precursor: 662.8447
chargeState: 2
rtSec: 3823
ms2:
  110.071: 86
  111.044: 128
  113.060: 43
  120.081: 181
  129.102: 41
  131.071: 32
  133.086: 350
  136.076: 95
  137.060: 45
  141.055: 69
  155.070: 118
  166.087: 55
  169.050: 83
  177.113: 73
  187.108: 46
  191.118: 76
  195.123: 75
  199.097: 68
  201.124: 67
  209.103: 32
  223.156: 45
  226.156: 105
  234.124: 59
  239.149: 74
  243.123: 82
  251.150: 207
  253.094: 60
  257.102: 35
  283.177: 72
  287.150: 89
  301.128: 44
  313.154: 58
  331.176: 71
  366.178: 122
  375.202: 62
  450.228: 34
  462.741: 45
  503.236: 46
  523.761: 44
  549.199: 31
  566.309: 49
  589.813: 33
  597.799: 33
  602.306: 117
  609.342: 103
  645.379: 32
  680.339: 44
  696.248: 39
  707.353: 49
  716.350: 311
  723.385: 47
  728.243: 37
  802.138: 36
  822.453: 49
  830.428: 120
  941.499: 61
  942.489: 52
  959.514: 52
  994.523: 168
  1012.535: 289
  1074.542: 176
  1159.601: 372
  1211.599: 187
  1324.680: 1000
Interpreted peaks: 1324.680: precursor, 1159.601: b10, 716.350: b6, 1012.535: b9, 251.150: b2, 1211.599: y10, 120.081: immonium F, 1074.542: y9, 994.523: b9-H2O, 366.178: b3, 602.306: b5, 226.156: internal PK, 609.342: y5, 110.071: immonium H, 941.499: b8, 253.094: internal HD, 313.154: y2, 166.087: y1, 959.514: y8, 942.489: y8-NH3, 822.453: y7, 723.385: y6, 503.236: b4, 223.156: a2, 462.741: b8-NH3²⁺
Putative IDs:
1) IHDHVNPKAFF: 0.99
Calculated monoisotopic mass: 1323.6724 Da; Mass error: +1.8 ppm; Share of listed intensity explained: 60%; Bonds covered: 9 of 10; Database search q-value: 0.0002; Source protein: Indoleamine 2,3-dioxygenase 1 (IDO1, P14902); Neutral mass: 1323.675 Da; Residues whose order the peaks leave open: P7-K8

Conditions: The biological material was derived from Homo sapiens. The sample: material: primary tumor tissue (colon); clinical group: colorectal adenocarcinoma; extract: HLA class I peptides (W6/32 immunoprecipitation). Proteolytic digestion was not part of the sample preparation. Mass spectrometer used: Orbitrap Ascend.